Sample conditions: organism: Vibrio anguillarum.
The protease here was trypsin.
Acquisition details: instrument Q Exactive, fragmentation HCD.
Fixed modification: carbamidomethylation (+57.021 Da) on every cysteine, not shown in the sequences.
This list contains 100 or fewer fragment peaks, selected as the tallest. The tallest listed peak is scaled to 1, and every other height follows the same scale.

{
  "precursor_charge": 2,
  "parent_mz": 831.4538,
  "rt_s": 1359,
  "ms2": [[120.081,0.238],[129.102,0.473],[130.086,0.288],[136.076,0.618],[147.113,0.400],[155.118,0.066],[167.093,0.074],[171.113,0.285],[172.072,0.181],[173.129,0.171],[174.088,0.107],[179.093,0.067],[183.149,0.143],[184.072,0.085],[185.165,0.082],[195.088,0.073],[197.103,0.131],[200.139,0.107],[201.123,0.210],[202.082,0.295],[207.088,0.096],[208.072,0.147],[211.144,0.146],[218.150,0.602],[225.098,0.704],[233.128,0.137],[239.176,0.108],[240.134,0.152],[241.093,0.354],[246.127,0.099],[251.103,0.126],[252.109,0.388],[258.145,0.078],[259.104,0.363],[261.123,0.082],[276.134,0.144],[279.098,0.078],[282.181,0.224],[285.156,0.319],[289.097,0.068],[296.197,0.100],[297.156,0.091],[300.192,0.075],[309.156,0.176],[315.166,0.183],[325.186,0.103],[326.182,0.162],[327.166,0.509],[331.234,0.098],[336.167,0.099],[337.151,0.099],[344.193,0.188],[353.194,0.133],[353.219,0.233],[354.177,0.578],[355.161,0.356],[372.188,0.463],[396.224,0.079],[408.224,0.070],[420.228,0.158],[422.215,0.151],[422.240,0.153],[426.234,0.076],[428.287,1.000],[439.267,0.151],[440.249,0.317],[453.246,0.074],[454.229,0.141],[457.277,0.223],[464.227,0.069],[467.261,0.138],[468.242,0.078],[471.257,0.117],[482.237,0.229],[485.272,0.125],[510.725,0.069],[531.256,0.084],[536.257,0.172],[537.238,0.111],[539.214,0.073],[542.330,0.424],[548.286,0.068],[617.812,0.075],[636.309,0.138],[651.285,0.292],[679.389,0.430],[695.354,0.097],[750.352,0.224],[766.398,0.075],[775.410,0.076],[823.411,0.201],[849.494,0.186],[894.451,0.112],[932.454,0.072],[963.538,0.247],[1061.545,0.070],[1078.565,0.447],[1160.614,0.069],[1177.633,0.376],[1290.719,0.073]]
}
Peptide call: IGNSLVDNGIHNPLAK
Match probability: 99%
Other contenders: -
Modified residues: none
Molecular formula: C72H120N22O23
Precursor error: +2.0 ppm
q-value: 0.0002
Annotation: 147.113 y1, 218.150 y2, 331.234 y3, 428.287 y4, 542.330 y5, 679.389 y6, 849.494 y8, 963.538 y9, 1078.565 y10, 1177.633 y11, 1290.719 y12, 171.113 b2, 285.156 b3, 372.188 b4, 485.272 b5, 617.812 b12++, 129.102 y1-H2O, 130.086 y1-NH3, 200.139 y2-H2O, 201.123 y2-NH3, 1061.545 y10-NH3, 1160.614 y11-NH3, 766.398 y15-NH3++, 354.177 b4-H2O, 355.161 b4-NH3, 467.261 b5-H2O, 468.242 b5-NH3, 344.193 a4, 457.277 a5, 241.093 int. GNS-H2O, 259.104 int. GNS, 282.181 int. PLA, 297.156 int. NSL-H2O, 300.192 int. SLV, 315.166 int. NSL, 325.186 int. NPL, 396.224 int. NPLA, 422.215 int. NGIH